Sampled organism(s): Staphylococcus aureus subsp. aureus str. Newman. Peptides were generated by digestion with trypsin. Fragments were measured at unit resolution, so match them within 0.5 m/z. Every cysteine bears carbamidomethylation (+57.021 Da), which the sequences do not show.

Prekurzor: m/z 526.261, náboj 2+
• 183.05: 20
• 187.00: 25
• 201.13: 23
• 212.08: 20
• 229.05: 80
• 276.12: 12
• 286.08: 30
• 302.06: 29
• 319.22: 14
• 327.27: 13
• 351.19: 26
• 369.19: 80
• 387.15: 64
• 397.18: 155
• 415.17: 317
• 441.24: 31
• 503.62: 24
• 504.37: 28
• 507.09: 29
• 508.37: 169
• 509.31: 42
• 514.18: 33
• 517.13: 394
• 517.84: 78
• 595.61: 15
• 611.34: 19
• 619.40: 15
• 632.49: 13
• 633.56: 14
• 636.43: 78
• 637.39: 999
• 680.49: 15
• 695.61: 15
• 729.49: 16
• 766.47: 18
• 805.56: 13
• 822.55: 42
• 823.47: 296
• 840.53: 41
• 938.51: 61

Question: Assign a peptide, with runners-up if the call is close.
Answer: LDGEPVNDGK[+8.0142] - 0.99

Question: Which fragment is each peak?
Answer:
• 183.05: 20 n/a
• 187.00: 25 n/a
• 201.13: 23 a2
• 212.08: 20 n/a
• 229.05: 80 b2
• 276.12: 12 n/a
• 286.08: 30 b3
• 302.06: 29 n/a
• 319.22: 14 n/a
• 327.27: 13 n/a
• 351.19: 26 n/a
• 369.19: 80 n/a
• 387.15: 64 a4
• 397.18: 155 b4-H2O
• 415.17: 317 b4
• 441.24: 31 y4
• 503.62: 24 n/a
• 504.37: 28 n/a
• 507.09: 29 n/a
• 508.37: 169 n/a
• 509.31: 42 n/a
• 514.18: 33 n/a
• 517.13: 394 p-H2O++
• 517.84: 78 n/a
• 595.61: 15 n/a
• 611.34: 19 b6
• 619.40: 15 y6-H2O
• 632.49: 13 n/a
• 633.56: 14 n/a
• 636.43: 78 n/a
• 637.39: 999 y6
• 680.49: 15 n/a
• 695.61: 15 n/a
• 729.49: 16 n/a
• 766.47: 18 n/a
• 805.56: 13 n/a
• 822.55: 42 n/a
• 823.47: 296 y8
• 840.53: 41 b8
• 938.51: 61 y9

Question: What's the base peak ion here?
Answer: m/z 637.39 represents y6, namely the last 6 residues (PVNDGK), charge 1+.

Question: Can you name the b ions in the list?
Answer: b2, b3, b4, b6 and b8.

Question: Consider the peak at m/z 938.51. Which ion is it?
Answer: mz=938.51; ion=y9; description=the last 9 residues (DGEPVNDGK), charge 1+